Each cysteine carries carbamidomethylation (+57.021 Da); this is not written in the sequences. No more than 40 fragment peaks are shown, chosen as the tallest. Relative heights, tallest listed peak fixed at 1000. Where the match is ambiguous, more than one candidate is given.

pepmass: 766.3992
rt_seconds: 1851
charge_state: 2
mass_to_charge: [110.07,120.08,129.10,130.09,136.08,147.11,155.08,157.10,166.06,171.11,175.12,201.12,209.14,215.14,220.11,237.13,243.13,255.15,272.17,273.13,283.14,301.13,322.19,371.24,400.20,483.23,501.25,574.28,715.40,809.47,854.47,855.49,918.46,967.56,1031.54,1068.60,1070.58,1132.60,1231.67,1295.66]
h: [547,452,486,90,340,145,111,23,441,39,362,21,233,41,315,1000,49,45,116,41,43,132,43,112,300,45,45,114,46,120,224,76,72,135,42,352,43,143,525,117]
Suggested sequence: VHYTIGTM(ox)IEVPR
Probability: 99%
Formula: C68H110N18O20S | Cleavages seen: 7 of 12 | Protein's organism: Leishmania mexicana | Observed mass: 1530.784 Da
Annotated peaks:
y1 175.12
y2 272.17
y3 371.24
y8 918.46
y9 1031.54
y10 1132.60
y11 1295.66
b2 237.13
b3 400.20
b4 501.25
y2-NH3 255.15
y8-CH4SO 854.47
y9-CH4SO 967.56
y10-CH4SO 1068.60
y11-CH4SO 1231.67
b4-H2O 483.23
a2 209.14
int. IG 171.11
int. TI 215.14
int. IE 243.13
int. HY-CO 273.13
int. HY 301.13
imm H 110.07
imm Y 136.08

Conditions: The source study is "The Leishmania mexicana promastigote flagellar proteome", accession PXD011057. In terms of species, the sample is from Leishmania mexicana MHOM/GT/2001/U1103. Sample conditions: run type: fraction series; time: promastigote stage; material: deflagellated cell bodies; extract: detergent-soluble (1% octylglucoside supernatant); fraction: gel slice 3. Proteolysis: trypsin. The instrument in this experiment was Q Exactive.